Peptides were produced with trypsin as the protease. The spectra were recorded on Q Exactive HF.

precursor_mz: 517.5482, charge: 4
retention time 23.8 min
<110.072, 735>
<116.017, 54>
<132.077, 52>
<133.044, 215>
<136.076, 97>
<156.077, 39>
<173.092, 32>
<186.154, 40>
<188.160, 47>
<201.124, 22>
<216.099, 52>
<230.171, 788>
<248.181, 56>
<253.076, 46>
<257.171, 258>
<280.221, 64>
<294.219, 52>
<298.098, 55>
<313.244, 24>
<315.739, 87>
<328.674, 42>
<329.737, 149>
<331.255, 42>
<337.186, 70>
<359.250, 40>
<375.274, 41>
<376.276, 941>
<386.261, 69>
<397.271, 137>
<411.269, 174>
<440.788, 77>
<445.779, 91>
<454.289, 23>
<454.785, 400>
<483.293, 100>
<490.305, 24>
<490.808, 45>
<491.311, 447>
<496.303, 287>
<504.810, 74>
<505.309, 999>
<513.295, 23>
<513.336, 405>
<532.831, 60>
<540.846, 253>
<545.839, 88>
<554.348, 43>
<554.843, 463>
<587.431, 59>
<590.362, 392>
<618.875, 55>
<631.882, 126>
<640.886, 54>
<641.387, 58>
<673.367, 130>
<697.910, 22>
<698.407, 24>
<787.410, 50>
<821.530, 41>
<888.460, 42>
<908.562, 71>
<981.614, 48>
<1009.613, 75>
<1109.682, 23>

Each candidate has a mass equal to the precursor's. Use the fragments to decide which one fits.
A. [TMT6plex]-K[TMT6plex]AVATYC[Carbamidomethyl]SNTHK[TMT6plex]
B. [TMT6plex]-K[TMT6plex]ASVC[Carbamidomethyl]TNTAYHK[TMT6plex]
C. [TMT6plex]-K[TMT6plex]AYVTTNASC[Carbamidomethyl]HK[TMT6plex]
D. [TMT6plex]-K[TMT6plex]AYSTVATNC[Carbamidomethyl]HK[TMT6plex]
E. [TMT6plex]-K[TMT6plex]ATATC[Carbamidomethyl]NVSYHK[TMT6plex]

(D)
For the b and y ions, the match counts are 6 for A, 6 for B, 12 for C, 20 for D and 6 for E.

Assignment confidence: near certain
Assignments:
* 376.276 = y1
* 513.336 = y2
* 257.171 = y2++
* 673.367 = y3
* 337.186 = y3++
* 787.410 = y4
* 888.460 = y5
* 587.431 = b1
* 294.219 = b1++
* 329.737 = b2++
* 821.530 = b3
* 411.269 = b3++
* 908.562 = b4
* 454.785 = b4++
* 1009.613 = b5
* 505.309 = b5++
* 554.843 = b6++
* 590.362 = b7++
* 640.886 = b8++
* 697.910 = b9++
* 359.250 = y1-NH3
* 328.674 = y3-NH3++
* 445.779 = b4-H2O++
* 545.839 = b6-H2O++
* 631.882 = b8-H2O++
* 981.614 = a5
* 513.295 = precursor-NH3++++
* 173.092 = internal-AT
* 201.124 = internal-TV
* 216.099 = internal-TN
* 298.098 = internal-C[Carbamidomethyl]H
* 110.072 = H immonium
* 133.044 = C(cam) immonium
* 136.076 = Y immonium
* 230.171 = tag ion
* 641.387 = b8++ isotope
* 698.407 = b9++ isotope